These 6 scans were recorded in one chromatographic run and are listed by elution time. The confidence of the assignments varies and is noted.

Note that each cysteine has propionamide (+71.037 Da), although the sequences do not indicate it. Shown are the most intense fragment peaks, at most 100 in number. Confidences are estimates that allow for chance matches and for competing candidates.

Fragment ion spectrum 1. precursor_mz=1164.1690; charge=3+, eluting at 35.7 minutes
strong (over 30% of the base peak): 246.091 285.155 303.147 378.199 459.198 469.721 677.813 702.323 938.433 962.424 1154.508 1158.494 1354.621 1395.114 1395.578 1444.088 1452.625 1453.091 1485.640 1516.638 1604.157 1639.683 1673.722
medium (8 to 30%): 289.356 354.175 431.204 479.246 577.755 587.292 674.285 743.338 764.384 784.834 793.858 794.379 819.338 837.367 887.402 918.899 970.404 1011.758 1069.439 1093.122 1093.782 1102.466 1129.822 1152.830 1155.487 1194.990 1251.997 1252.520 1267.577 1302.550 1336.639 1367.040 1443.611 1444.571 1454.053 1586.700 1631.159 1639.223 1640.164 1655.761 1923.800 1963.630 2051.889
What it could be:
  NVACKN[+0.9840]GQTNCYQSYSTMSITDCRETGSSK | 55%
  NVACKNGQ[+0.9840]TNCYQSYSTMSITDCRETGSSK | 35%
The fragments leave the site open.
Peaks accounted for, assuming the first:
1452.63 y25^2+
938.43 y8
285.16 b3
702.32 b6
1395.11 y24^2+
1154.51 y10
469.72 y8^2+
1354.62 y12
303.15 internal CK
1673.72 y15
246.09 internal AC
1158.49 parent-17^3+
459.20 b4
962.42 y17^2+
677.81 y12^2+
378.20 y4
1516.64 y26^2+
1485.64 y13
1444.09 y25-17^2+
431.20 a4
837.37 y15^2+
479.25 y5
743.34 y13^2+
1586.70 y14
887.40 b8
1093.12 y28^3+
1302.55 y22^2+
793.86 y14^2+
819.34 b14-17^2+
1639.22 y28^2+
577.76 y10^2+
1336.64 y12-18
1267.58 y11
1443.61 y25-18^2+
1655.76 y15-18
1194.99 y20^2+
587.29 b5
2051.89 y18
918.90 y16^2+
764.38 y7

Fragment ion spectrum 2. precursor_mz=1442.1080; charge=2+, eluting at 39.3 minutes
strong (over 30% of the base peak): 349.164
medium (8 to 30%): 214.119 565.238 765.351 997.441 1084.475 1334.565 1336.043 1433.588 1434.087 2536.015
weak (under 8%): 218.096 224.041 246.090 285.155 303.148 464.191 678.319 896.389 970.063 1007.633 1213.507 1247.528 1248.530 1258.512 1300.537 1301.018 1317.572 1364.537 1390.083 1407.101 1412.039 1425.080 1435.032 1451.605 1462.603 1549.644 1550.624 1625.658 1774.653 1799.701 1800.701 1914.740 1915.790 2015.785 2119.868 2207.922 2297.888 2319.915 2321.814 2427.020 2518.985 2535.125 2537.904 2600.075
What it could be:
  NVACKNGQTN[-17.0265]CYQSYSTMSITDCR | 25%
  NVACKN[-17.0265]GQTNCYQSYSTMSITDCR | 25%
  NVACKNGQ[-17.0265]TNCYQSYSTMSITDCR | 20%
The fragments leave the site open.
Peaks accounted for, assuming the first:
349.16 y2
1434.09 parent-17^2+ isotope
565.24 y4
765.35 y6
1084.48 b10
1334.57 y11
1433.59 parent-17^2+
214.12 b2
997.44 y8
678.32 y5
285.16 b3
1248.53 y10 isotope
896.39 y7
464.19 y3
303.15 internal CK
1462.60 y12
246.09 internal AC
1549.64 b13
1247.53 y10
218.10 internal AC-28
1258.51 b11

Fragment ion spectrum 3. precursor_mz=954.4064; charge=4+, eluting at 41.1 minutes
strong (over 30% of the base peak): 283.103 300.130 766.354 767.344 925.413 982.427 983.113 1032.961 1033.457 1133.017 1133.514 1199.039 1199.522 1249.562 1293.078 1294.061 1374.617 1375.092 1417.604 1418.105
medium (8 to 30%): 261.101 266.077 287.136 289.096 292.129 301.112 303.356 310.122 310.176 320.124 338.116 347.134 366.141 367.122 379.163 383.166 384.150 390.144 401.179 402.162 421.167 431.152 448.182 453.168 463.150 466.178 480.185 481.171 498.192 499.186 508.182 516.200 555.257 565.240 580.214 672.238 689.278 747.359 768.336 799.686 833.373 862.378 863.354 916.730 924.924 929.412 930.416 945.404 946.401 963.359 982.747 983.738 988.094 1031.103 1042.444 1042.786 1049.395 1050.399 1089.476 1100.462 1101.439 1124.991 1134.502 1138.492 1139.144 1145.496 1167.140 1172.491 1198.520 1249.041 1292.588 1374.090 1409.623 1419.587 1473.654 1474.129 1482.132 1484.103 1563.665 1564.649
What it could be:
  NGQTNCYQ[+0.9840]SYSTMSITDCRETGSSKYPNCAYK | 35%
  N[+0.9840]GQTNCYQSYSTMSITDCRETGSSKYPNCAYK | 20%
  NGQTN[+0.9840]CYQSYSTMSITDCRETGSSKYPNCAYK | 15%
The fragments leave the site open.
Peaks accounted for, assuming the first:
1418.11 y24^2+ isotope
1033.46 y17^2+ isotope
766.35 y6
300.13 b3
283.10 b3-17
982.43 y16^2+
1133.02 y19^2+
1032.96 y17^2+
1417.60 y24^2+
1292.59 y22^2+
555.26 y4
924.92 y15^2+
1198.52 y20^2+
1042.79 y26^3+
1482.13 y25^2+
929.41 y7
1172.49 y29^3+
384.15 b4-17
1563.67 y26^2+
310.18 y2
1374.09 y23^2+
401.18 b4
945.40 y24^3+
390.14 internal TNC
672.24 b6-17
1249.04 y21^2+
498.19 b5-17
689.28 b6
287.14 internal GQT
1473.65 y25-17^2+
1050.40 b9-18
383.17 b4-18
1564.65 b27-18^2+
963.36 b8-18
320.12 internal STM

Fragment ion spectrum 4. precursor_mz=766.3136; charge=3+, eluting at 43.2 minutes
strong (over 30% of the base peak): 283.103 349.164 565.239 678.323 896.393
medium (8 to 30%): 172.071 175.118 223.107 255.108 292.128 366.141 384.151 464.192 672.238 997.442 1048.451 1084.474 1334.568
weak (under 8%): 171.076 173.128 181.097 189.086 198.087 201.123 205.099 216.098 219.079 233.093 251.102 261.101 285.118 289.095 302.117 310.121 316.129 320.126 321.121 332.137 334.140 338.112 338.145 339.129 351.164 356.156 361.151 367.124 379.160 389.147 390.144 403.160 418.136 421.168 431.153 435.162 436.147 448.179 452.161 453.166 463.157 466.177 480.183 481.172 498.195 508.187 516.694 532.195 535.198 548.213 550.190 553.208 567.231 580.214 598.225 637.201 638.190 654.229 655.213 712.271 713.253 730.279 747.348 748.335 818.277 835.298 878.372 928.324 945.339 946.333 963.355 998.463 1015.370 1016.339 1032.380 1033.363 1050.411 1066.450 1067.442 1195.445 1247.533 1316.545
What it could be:
  NGQ[-17.0265]TNCYQSYSTMSITDCR | 70%
  N[-17.0265]GQTNCYQSYSTMSITDCR | 5%
The fragments leave the site open.
Peaks accounted for, assuming the first:
349.16 y2
565.24 y4
283.10 b3
678.32 y5
896.39 y7
1084.47 y9
172.07 b2
464.19 y3
997.44 y8
384.15 b4
223.11 internal SY-28
672.24 b6
255.11 a3
1334.57 y11
366.14 b4-18
175.12 y1
292.13 internal YQ
480.18 b5-18
302.12 internal STM-18
466.18 internal CYQ
205.10 internal TM-28
289.10 internal NC
173.13 internal SI-28
655.21 b6-17
233.09 internal TM
747.35 y6-18
332.14 y2-17
361.15 internal YQS-18
251.10 internal SY
171.08 internal ST-18
1247.53 y10
320.13 internal STM
367.12 b4-17
654.23 b6-18
1033.36 b9-17
553.21 internal TNCY
818.28 b7-17
216.10 internal TN
379.16 internal YQS
1067.44 y9-17
946.33 b8-17
1032.38 b9-18
548.21 y4-17
390.14 internal TNC
835.30 b7
498.20 b5
261.10 internal NC-28
580.21 internal NCYQ
963.36 b8
219.08 internal MS
452.16 internal NCY
201.12 internal SI
198.09 internal TN-18
356.16 a4
189.09 internal ST
1195.45 b10-18

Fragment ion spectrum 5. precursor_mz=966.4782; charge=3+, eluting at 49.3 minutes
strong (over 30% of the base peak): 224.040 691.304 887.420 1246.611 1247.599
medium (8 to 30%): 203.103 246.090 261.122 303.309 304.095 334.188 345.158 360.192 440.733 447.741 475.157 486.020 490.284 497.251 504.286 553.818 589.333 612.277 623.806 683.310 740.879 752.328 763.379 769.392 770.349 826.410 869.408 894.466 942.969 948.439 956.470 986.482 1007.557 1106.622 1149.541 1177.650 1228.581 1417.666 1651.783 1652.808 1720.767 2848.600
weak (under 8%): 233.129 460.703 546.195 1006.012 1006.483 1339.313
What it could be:
  TTQANKHIIVACEGNPYVPVH[+15.9949]FDASV | 35%
Peaks accounted for:
887.42 y8
1246.61 y11
691.30 y6
826.41 b15^2+
1106.62 b10
1007.56 b9
612.28 internal PVH[+15.9949]FD
261.12 internal PY
894.47 b8
1177.65 b11
683.31 internal PVH[+15.9949]FDA
986.48 y9
246.09 internal AC
504.29 b9^2+
1417.67 y13
763.38 b7-18
203.10 b2
553.82 b10^2+
304.10 internal CE
475.16 internal CEGN
769.39 b14^2+
447.74 b8^2+
1149.54 y10
869.41 y8-18
360.19 internal PYV
623.81 y11^2+
1228.58 y11-18
589.33 b11^2+
497.25 internal PVH[+15.9949]F
956.47 b17^2+
1720.77 y15
740.88 b13^2+
345.16 internal VAC
233.13 internal PY-28
1006.01 b18^2+

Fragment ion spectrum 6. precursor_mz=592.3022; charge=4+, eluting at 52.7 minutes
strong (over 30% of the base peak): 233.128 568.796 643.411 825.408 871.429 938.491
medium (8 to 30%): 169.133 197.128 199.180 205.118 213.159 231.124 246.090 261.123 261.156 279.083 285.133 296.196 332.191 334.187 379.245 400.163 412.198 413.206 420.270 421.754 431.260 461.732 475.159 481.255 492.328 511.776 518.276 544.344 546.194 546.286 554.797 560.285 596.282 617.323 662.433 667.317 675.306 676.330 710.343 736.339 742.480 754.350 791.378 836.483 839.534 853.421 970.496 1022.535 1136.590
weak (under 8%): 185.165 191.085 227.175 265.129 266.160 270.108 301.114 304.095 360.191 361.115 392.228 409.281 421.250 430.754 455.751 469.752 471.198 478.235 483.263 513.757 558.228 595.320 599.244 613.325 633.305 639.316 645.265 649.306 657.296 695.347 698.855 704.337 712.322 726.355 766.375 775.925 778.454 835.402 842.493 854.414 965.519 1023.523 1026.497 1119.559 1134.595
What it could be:
  KHIIVACEGNPYVPVHFDASV | 99%
Monoisotopic mass: 2365.1889 Da | Error: -3.9 ppm | Cleavages seen: 14 of 20
Peaks accounted for:
568.80 b10^2+
871.43 y8
667.32 internal PVHFDA
1136.59 b10
596.28 internal PVHFD
334.19 internal PVH
205.12 y2
617.32 b11^2+
675.31 y6
662.43 b6
492.33 b4
379.25 b3
560.29 b10-17^2+
853.42 y8-18
970.50 y9
481.26 internal PVHF
475.16 internal CEGN
400.16 internal HFD
296.20 internal VPV
1022.54 b9
836.48 b7
511.78 b9^2+
360.19 internal PYV
698.86 b12^2+
483.26 b8^2+
266.16 b2
471.20 internal HFDA
965.52 b8
301.11 internal EGN
1119.56 y20^2+
657.30 y6-18
361.12 internal CEG

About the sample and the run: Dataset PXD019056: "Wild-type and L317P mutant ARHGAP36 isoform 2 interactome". In terms of species, the sample is from Mus musculus. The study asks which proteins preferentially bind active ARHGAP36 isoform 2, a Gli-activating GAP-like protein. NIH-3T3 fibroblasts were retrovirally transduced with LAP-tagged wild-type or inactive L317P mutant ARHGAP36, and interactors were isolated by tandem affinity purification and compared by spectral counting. NIH-3T3 cells expressing LAP-tagged ARHGAP36 (24 h post-transduction) lysed; anti-GFP capture, PreScission elution, S-protein agarose purification; on-bead DTT/acrylamide reduction-alkylation and Trypsin/LysC digestion; nanoLC-MS/MS (Q Exactive HF-X or Orbitrap Fusion), Byonic search, spectral counting. Experimental condition: strain: NIH-3T3; material: fibroblast cells; treatment: retroviral transduction of ARHGAP36-LAP; time: 24 hours after transduction; medium: DMEM with 10% calf serum; extract: LAP tandem affinity purification (anti-GFP and S-protein beads), on-bead digest. Proteins were digested with trypsin.